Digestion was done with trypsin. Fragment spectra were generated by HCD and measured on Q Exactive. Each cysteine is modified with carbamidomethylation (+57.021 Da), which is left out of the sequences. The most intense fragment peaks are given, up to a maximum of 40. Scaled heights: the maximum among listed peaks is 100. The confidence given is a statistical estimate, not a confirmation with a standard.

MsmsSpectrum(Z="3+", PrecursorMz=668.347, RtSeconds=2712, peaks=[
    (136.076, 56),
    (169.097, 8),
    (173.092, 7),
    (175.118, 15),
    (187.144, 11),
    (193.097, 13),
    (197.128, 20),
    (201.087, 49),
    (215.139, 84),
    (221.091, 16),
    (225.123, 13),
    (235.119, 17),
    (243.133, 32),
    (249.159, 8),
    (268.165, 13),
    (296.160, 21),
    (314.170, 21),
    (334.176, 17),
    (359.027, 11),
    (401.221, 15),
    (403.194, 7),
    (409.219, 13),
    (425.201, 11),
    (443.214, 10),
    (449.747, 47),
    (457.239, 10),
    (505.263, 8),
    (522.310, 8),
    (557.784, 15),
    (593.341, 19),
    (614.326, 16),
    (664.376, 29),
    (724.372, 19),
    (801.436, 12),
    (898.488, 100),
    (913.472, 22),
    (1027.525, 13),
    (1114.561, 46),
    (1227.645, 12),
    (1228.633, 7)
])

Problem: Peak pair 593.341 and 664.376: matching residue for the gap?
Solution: The step is 71.035; alanine (A) has residue mass 71.037 and matches it.

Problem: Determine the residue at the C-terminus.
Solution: R (arginine).

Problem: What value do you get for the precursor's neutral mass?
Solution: Applying (m/z − 1.00728) × 3 yields 2002.019 Da.

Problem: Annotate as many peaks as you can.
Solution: y1 = 175.12; y3 = 409.22; y5 = 593.34; y6 = 664.38; y7 = 801.44; y7^2 = 401.22; y8 = 898.49; y8^2 = 449.75; y9 = 1027.53; y10 = 1114.56; y10^2 = 557.78; y11 = 1227.65; y11^2 = 614.33; y13^2 = 724.37; b2 = 243.13; b3 = 314.17; b4 = 443.21; y9-H2O^2 = 505.26; b2-H2O = 225.12; b3-H2O = 296.16; b4-H2O = 425.20; a2 = 215.14; internal AE-CO = 173.09; internal GY-CO = 193.10; internal AE = 201.09; internal GY = 221.09; internal PH = 235.12; internal LGY = 334.18; imm Y = 136.08

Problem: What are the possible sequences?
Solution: ELAELGYISEPHAAIAYR
Match probability: 99%

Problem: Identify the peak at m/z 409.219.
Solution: Assignment for m/z 409.219: y3, i.e. the last 3 residues (AYR), charge 1+.

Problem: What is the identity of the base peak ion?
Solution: The ion y8 gives the peak at m/z 898.488; it corresponds to the last 8 residues (PHAAIAYR), charge 1+.

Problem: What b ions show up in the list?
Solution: b2, b3 and b4.

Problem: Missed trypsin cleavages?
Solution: Count: 0.